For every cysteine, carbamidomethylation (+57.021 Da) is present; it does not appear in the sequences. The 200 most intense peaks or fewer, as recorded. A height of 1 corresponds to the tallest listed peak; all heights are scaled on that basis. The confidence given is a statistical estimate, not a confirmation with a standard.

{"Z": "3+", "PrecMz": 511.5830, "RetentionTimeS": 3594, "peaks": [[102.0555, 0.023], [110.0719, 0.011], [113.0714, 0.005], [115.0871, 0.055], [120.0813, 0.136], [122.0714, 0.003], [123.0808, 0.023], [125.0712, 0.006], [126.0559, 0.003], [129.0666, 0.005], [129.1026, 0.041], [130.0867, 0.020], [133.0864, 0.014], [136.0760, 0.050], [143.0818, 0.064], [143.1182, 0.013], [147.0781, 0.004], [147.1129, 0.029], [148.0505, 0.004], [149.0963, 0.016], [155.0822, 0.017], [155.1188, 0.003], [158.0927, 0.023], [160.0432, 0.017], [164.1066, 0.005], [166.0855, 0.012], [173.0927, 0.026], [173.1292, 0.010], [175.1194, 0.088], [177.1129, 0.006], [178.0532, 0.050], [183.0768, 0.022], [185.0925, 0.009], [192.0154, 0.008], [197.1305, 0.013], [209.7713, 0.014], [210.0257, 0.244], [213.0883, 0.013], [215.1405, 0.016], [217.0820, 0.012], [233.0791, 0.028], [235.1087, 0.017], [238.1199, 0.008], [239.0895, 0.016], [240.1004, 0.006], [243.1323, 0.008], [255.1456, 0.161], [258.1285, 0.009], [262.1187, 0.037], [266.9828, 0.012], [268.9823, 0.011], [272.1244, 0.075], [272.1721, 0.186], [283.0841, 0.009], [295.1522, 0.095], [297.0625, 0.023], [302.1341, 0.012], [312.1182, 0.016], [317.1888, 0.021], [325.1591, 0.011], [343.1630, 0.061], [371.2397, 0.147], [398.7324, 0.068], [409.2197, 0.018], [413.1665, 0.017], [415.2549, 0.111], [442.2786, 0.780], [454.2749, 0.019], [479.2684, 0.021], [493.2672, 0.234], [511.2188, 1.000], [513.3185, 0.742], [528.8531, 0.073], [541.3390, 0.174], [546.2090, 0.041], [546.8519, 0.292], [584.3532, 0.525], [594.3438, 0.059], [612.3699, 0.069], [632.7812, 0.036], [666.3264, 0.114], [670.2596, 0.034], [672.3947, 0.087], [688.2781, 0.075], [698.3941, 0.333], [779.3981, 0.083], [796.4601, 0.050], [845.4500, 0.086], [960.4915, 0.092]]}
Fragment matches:
Imm-E 102.0555
a2 115.0871
Imm-F 120.0813
b2-H2O 125.0712
b2 143.0818
y1-NH3 158.0927
y1 175.1194
VP internal 197.1305
TD internal 217.0820
y2-NH3 255.1456
FN internal 262.1187
b3 272.1244
y2 272.1721
AET internal 302.1341
b4 343.1630
y3 371.2397
y4 442.2786
y5 513.3185
y6 584.3532
b7 688.2781
y7 698.3941
y9 960.4915
ID: AAEAETDFNAAAVPR
Match confidence: high, 99%
PTMs: none | Chemical formula: C65H101N19O24 | Precursor error: +0.3 ppm | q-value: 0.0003 | From protein: SAM domain-containing protein (CHLRE_10g419950v5, A0A2K3D937) | Protein positions: 107-121 | Taxon: Chlamydomonas reinhardtii

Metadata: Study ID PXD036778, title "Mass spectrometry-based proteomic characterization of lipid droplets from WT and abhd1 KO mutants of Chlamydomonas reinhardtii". Sample organism: Chlamydomonas reinhardtii. Sample details: material: isolated lipid droplets; treatment: nitrogen starvation; genotype: wild type. The sample was digested using trypsin. These spectra were measured on Q Exactive HF.